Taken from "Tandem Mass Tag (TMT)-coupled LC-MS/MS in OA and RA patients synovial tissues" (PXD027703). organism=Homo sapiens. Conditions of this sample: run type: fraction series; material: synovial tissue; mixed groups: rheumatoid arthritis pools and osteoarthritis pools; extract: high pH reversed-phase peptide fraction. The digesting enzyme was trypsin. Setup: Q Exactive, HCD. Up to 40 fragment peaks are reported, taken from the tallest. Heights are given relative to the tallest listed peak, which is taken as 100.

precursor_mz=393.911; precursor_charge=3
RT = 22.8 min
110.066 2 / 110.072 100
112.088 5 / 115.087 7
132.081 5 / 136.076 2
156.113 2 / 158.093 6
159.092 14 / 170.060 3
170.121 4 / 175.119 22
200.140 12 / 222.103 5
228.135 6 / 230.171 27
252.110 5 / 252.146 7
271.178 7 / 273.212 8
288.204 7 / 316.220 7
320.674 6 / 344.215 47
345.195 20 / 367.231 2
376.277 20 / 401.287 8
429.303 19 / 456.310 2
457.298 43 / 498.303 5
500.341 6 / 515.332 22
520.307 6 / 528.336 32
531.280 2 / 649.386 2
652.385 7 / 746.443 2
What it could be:
* (tmt)-NLAHNILR, probability 0.99
PTMs: a TMT 6/10/11-plex tag on the N-terminus | Calculated mass: 1178.7087 Da | Matched intensity: 76% | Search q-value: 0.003 | Protein: Prolargin (PRELP, P51888) | Position in protein: 227-234 | Taxon: Homo sapiens | Residues whose order the peaks leave open: none
Peak assignments: imm H at 110.072, imm R-NH3 at 112.088, y1-NH3 at 158.093, y1 at 175.119, internal NI-CO at 200.140, internal NI at 228.135, cleaved tag at 230.171, internal HN at 252.110, y2-NH3 at 271.178, y2 at 288.204, a1 at 316.220, b1 at 344.215, y3 at 401.287, a2 at 429.303, b2 at 457.298, y4-NH3 at 498.303, a3 at 500.341, y4 at 515.332, b3 at 528.336, y5 at 652.385